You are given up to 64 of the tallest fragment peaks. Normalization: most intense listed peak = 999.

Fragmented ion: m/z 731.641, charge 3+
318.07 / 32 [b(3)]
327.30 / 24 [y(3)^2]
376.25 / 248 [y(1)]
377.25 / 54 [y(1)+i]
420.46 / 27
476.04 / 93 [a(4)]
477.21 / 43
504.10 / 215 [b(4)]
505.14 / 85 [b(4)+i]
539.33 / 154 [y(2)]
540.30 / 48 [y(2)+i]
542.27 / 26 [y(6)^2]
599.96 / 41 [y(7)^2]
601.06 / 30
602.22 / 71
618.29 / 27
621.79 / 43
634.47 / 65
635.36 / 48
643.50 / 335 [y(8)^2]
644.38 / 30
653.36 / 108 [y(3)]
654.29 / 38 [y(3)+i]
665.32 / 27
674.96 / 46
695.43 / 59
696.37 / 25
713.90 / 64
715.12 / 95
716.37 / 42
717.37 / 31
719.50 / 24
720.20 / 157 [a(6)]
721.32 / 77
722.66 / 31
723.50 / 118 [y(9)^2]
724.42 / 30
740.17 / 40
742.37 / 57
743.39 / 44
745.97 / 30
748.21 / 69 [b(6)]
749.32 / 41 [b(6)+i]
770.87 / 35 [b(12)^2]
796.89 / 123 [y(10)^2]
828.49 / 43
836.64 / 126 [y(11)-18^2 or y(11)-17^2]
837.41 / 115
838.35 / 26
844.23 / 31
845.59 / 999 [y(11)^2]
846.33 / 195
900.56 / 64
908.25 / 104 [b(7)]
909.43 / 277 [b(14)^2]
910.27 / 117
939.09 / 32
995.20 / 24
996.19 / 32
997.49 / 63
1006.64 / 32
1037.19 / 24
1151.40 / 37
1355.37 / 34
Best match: DSDWPFC[Carbamidomethyl]SDEDWNYK[TMT6plex]
Confidence: almost certain, 99%
Competing matches: n/a
Mods: carbamidomethylation on C7 and a TMT 6/10/11-plex tag on K15
Elemental formula: C95[13C]4H130N21[15N]O33S
Calculated monoisotopic mass: 2191.8996 Da
Bonds covered: 10 of 14
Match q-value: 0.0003
Taxon: Homo sapiens
Precursor neutral mass: 2191.901 Da

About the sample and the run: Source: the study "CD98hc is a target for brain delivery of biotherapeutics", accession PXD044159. Biological source: Homo sapiens. enzyme=trypsin. Spectra were acquired by CID fragmentation; the instrument was Orbitrap Fusion. Expect fragment mass errors of up to 0.5 m/z.